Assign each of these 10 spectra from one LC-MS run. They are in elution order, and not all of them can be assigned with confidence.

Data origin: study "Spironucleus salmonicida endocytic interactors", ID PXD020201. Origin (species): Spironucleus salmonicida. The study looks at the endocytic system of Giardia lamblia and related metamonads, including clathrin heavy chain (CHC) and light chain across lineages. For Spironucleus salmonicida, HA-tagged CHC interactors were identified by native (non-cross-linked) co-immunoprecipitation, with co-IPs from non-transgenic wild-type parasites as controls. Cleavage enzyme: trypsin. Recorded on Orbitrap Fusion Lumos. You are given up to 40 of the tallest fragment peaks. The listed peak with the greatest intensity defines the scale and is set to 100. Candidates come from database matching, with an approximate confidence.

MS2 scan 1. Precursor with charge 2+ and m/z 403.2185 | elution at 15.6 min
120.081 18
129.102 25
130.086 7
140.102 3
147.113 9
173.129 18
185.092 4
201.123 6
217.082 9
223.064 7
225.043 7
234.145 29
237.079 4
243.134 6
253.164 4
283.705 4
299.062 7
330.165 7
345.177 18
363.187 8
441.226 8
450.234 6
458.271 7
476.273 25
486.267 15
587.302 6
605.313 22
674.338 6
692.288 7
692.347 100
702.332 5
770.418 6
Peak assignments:
147.113  y1
234.145  y2
363.187  y3
476.273  y4
605.313  y5
692.347  y6
201.123  b2
330.165  b3
129.102  y1-H2O
130.086  y1-NH3
345.177  y3-H2O
587.302  y5-H2O
674.338  y6-H2O
173.129  a2
217.082  SE internal
243.134  EI internal
Candidate: LSEIESK [98%]
Neutral mass: 804.422 Da

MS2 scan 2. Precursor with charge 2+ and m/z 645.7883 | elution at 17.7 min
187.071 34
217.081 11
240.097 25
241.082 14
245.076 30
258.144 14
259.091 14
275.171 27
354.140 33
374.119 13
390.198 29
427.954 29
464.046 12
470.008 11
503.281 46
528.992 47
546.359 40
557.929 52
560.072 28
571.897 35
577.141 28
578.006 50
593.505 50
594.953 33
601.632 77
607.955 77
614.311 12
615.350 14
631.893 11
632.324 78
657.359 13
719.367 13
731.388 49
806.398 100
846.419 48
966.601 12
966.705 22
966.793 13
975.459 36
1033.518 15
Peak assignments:
275.171  y2
390.198  y3
503.281  y4
632.324  y5
731.388  y6
846.419  y7
975.459  y8
187.071  b2
258.144  y2-NH3
614.311  y5-H2O
374.119  DEE internal
Candidate: ADEEDVELDQK [99%]
Neutral mass: 1289.562 Da

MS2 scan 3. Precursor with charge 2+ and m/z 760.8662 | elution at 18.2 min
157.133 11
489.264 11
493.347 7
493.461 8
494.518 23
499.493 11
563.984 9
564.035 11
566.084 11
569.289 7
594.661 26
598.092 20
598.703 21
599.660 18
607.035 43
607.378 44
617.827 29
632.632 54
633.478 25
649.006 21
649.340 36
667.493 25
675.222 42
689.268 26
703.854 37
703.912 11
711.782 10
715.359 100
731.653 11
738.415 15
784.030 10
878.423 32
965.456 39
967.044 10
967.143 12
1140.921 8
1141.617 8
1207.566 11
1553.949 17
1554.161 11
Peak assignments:
489.264  y4
715.359  y6
878.423  y7
965.456  y8
1207.566  y10
157.133  a2
Candidate: AIENQSYPENVEK [90%]
Neutral mass: 1519.718 Da

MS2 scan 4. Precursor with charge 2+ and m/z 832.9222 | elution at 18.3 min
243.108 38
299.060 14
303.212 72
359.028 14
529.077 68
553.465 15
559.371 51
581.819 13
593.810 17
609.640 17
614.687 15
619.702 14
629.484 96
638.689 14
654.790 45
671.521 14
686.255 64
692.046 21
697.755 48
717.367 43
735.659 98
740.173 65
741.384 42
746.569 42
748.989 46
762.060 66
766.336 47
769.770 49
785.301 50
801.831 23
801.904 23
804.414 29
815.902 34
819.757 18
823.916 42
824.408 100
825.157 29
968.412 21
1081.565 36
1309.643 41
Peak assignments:
303.212  y2
1081.565  y9
1309.643  y11
243.108  b2
823.916  prec-H2O++
824.408  prec-NH3++
Candidate: QNINNSNVSYIDKR [90%]
Neutral mass: 1663.830 Da

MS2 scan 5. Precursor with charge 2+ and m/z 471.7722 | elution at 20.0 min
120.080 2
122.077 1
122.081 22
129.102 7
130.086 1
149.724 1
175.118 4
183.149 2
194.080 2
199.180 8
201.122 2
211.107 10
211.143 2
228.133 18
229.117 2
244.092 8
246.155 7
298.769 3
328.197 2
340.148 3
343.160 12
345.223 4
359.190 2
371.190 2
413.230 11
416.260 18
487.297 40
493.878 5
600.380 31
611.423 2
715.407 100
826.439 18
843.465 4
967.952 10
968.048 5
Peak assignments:
175.118  y1
246.155  y2
345.223  y3
416.260  y4
487.297  y5
600.380  y6
715.407  y7
843.465  y8
228.133  b2
343.160  b3
328.197  y3-NH3
826.439  y8-NH3
413.230  y8-H2O++
211.107  b2-NH3
201.122  DI-CO internal
229.117  DI internal
244.092  QD internal
371.190  DIAA internal
Candidate: VQDIAAVAR [99%]
Neutral mass: 941.530 Da

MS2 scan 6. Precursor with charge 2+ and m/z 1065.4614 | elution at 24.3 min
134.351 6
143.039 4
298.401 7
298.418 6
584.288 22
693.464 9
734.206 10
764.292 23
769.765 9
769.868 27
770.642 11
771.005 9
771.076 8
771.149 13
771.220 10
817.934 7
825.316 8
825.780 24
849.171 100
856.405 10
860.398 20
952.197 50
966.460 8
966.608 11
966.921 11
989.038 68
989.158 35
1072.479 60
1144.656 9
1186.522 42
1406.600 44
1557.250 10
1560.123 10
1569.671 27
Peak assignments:
584.288  y5
860.398  y7
1072.479  y9
1186.522  y10
1406.600  y12
1569.671  y13
Candidate: SESGSLYGYNPDEFGSQHR [90%]
Neutral mass: 2128.908 Da

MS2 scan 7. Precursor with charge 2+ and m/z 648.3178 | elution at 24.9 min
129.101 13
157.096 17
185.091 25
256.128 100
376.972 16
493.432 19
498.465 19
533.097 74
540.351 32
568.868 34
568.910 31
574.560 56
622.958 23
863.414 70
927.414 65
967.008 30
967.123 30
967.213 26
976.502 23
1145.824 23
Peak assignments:
927.414  y7
185.091  b2
256.128  b3
863.414  y7-CH4SO
976.502  y8-CH4SO
157.096  a2
Candidate: SPAIAQM(ox)MFQR [55%]; else SPAIAQMM(ox)FQR [35%]
Neutral mass: 1294.621 Da

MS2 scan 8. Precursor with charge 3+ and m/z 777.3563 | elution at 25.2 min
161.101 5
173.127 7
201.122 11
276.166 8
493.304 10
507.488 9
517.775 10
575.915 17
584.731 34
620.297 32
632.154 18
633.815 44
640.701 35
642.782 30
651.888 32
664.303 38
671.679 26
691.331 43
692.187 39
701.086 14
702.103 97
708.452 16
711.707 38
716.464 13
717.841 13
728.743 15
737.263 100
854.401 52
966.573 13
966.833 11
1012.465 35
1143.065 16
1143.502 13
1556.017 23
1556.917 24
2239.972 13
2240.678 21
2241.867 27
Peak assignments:
276.166  y2
620.297  y5
691.331  y6
854.401  y7
1012.465  y9
1143.502  y10
201.122  b2
173.127  a2
Candidate: SIENTTAGDQGLMSAYATNETR [90%]
Neutral mass: 2329.047 Da

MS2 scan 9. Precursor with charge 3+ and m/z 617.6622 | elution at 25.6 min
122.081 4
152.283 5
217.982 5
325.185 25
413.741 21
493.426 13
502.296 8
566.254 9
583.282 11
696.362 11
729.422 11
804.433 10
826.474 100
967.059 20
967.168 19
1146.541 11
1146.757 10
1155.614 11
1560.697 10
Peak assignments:
502.296  y5
729.422  y7
826.474  y8
413.741  y8++
1155.614  y11
583.282  b6
696.362  b7
566.254  b6-NH3
325.185  PNL internal
Candidate: SGNPNLISNQPLNINGAK [90%]
Neutral mass: 1849.965 Da

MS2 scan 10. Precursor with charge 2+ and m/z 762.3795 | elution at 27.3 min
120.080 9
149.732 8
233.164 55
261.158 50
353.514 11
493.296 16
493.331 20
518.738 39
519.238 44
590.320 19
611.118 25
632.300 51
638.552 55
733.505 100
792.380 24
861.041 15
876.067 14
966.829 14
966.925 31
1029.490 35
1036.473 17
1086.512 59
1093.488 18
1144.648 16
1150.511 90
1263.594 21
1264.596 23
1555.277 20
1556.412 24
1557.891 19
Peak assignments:
590.320  y6
792.380  y8
1036.473  y10
518.738  y10++
1093.488  y11
1150.511  y12
1263.594  y13
632.300  y13++
261.158  b2
1029.490  y11-CH4SO
1086.512  y12-CH4SO
233.164  a2
120.080  immonium F
519.238  y10++ isotope
1264.596  y13 isotope
Candidate: FIIGGPM(ox)SDSGLTGR [90%]
Neutral mass: 1522.744 Da